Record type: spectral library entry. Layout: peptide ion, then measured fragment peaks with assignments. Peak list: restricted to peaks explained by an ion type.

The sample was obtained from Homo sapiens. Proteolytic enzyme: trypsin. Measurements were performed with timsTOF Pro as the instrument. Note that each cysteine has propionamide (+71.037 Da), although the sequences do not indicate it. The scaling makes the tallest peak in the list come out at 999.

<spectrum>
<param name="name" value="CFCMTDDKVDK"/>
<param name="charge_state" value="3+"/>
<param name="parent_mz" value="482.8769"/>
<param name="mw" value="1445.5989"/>
<data>
  <ion mz="820.401" i="999" annotation="y7"/>
  <ion mz="719.358" i="481" annotation="y6"/>
  <ion mz="604.327" i="457" annotation="y5"/>
  <ion mz="951.445" i="442" annotation="y8"/>
  <ion mz="563.253" i="310" annotation="y9^2+"/>
  <ion mz="496.172" i="307" annotation="b3"/>
  <ion mz="458.225" i="298" annotation="int DDKV"/>
  <ion mz="489.302" i="292" annotation="y4"/>
  <ion mz="294.128" i="268" annotation="a2"/>
  <ion mz="1125.493" i="250" annotation="y9"/>
  <ion mz="361.210" i="193" annotation="y3"/>
  <ion mz="262.140" i="169" annotation="y2"/>
  <ion mz="244.131" i="125" annotation="y2-H2O"/>
  <ion mz="586.318" i="124" annotation="y5-H2O"/>
  <ion mz="802.393" i="113" annotation="y7-H2O"/>
  <ion mz="460.203" i="107" annotation="int TDDK"/>
  <ion mz="701.337" i="99" annotation="y6-H2O"/>
  <ion mz="322.122" i="95" annotation="b2"/>
  <ion mz="302.671" i="92" annotation="y5^2+"/>
  <ion mz="463.151" i="82" annotation="int MTDD"/>
  <ion mz="343.199" i="80" annotation="y3-H2O"/>
  <ion mz="554.738" i="77" annotation="y9-NH3^2+"/>
  <ion mz="468.179" i="75" annotation="a3"/>
</data>
</spectrum>
Conf.: almost certain, 99%

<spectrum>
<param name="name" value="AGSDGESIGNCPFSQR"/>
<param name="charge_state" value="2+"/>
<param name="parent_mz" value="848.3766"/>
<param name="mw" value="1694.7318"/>
<data>
  <ion mz="979.441" i="999" annotation="y8"/>
  <ion mz="634.333" i="689" annotation="y5"/>
  <ion mz="808.377" i="437" annotation="y6"/>
  <ion mz="604.222" i="356" annotation="b7"/>
  <ion mz="1179.554" i="309" annotation="y10"/>
  <ion mz="699.297" i="275" annotation="b8-H2O"/>
  <ion mz="586.213" i="269" annotation="b7-H2O"/>
  <ion mz="390.211" i="265" annotation="y3"/>
  <ion mz="517.194" i="236" annotation="b6"/>
  <ion mz="717.305" i="215" annotation="b8"/>
  <ion mz="1092.521" i="204" annotation="y9"/>
  <ion mz="922.421" i="177" annotation="y7"/>
  <ion mz="499.180" i="170" annotation="b6-H2O"/>
  <ion mz="839.368" i="153" annotation="parent-H2O^2+"/>
  <ion mz="1062.415" i="150" annotation="b11"/>
  <ion mz="303.181" i="126" annotation="y2"/>
  <ion mz="774.331" i="107" annotation="b9"/>
  <ion mz="1308.604" i="82" annotation="y11"/>
  <ion mz="331.123" i="79" annotation="b4"/>
  <ion mz="740.823" i="68" annotation="y13^2+"/>
  <ion mz="537.276" i="65" annotation="y4"/>
  <ion mz="683.820" i="57" annotation="y12^2+ isotope"/>
  <ion mz="489.194" i="55" annotation="a6"/>
  <ion mz="871.348" i="55" annotation="b10-NH3"/>
  <ion mz="683.315" i="52" annotation="y12^2+"/>
  <ion mz="370.137" i="46" annotation="b5-H2O"/>
  <ion mz="616.328" i="40" annotation="y5-H2O"/>
  <ion mz="888.371" i="39" annotation="b10"/>
  <ion mz="617.308" i="39" annotation="y5-NH3"/>
  <ion mz="388.146" i="36" annotation="b5"/>
</data>
</spectrum>
Conf.: almost certain, 99%

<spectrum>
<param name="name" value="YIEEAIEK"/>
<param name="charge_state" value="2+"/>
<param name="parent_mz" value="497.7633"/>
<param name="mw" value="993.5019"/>
<data>
  <ion mz="718.363" i="999" annotation="y6"/>
  <ion mz="831.446" i="279" annotation="y7"/>
  <ion mz="330.131" i="228" annotation="int EEA"/>
  <ion mz="589.321" i="225" annotation="y5"/>
  <ion mz="700.350" i="183" annotation="y6-H2O"/>
  <ion mz="249.161" i="179" annotation="a2"/>
  <ion mz="443.216" i="170" annotation="int IEEA"/>
  <ion mz="460.279" i="168" annotation="y4"/>
  <ion mz="389.242" i="132" annotation="y3"/>
  <ion mz="276.157" i="108" annotation="y2"/>
  <ion mz="258.147" i="101" annotation="y2-H2O"/>
  <ion mz="312.119" i="79" annotation="int EEA-H2O"/>
  <ion mz="259.094" i="68" annotation="int EE"/>
  <ion mz="571.308" i="55" annotation="y5-H2O"/>
  <ion mz="372.179" i="54" annotation="int IEE"/>
  <ion mz="243.136" i="35" annotation="int IE"/>
  <ion mz="314.172" i="26" annotation="int EAI"/>
  <ion mz="231.100" i="18" annotation="int EE-CO"/>
  <ion mz="241.084" i="16" annotation="int EE-H2O"/>
  <ion mz="296.161" i="15" annotation="int EAI-H2O"/>
  <ion mz="535.241" i="15" annotation="b4"/>
  <ion mz="606.276" i="14" annotation="b5"/>
  <ion mz="215.141" i="11" annotation="int IE-CO"/>
</data>
</spectrum>
Conf.: almost certain, 99%

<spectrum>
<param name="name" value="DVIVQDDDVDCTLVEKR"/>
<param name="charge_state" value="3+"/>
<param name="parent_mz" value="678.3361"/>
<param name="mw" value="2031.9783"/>
<data>
  <ion mz="853.407" i="999" annotation="y14^2+"/>
  <ion mz="803.870" i="852" annotation="y13^2+"/>
  <ion mz="739.844" i="645" annotation="y12^2+"/>
  <ion mz="795.363" i="540" annotation="y13-NH3^2+"/>
  <ion mz="1034.529" i="479" annotation="y8"/>
  <ion mz="745.455" i="375" annotation="y6"/>
  <ion mz="328.188" i="343" annotation="b3"/>
  <ion mz="794.868" i="308" annotation="y13-H2O^2+"/>
  <ion mz="909.948" i="298" annotation="y15^2+"/>
  <ion mz="531.330" i="295" annotation="y4"/>
  <ion mz="682.337" i="280" annotation="y11^2+"/>
  <ion mz="919.497" i="251" annotation="y7"/>
  <ion mz="644.410" i="233" annotation="y5"/>
  <ion mz="432.260" i="185" annotation="y3"/>
  <ion mz="569.276" i="163" annotation="y14^3+"/>
  <ion mz="474.148" i="147" annotation="int QDDD"/>
  <ion mz="517.771" i="115" annotation="y8^2+"/>
  <ion mz="303.217" i="114" annotation="y2"/>
  <ion mz="460.249" i="77" annotation="y7^2+"/>
  <ion mz="215.103" i="69" annotation="b2"/>
  <ion mz="1133.604" i="63" annotation="y9"/>
  <ion mz="445.160" i="61" annotation="int DDDV"/>
  <ion mz="415.233" i="57" annotation="y3-NH3"/>
  <ion mz="343.162" i="56" annotation="int VQD"/>
</data>
</spectrum>
Conf.: almost certain, 99%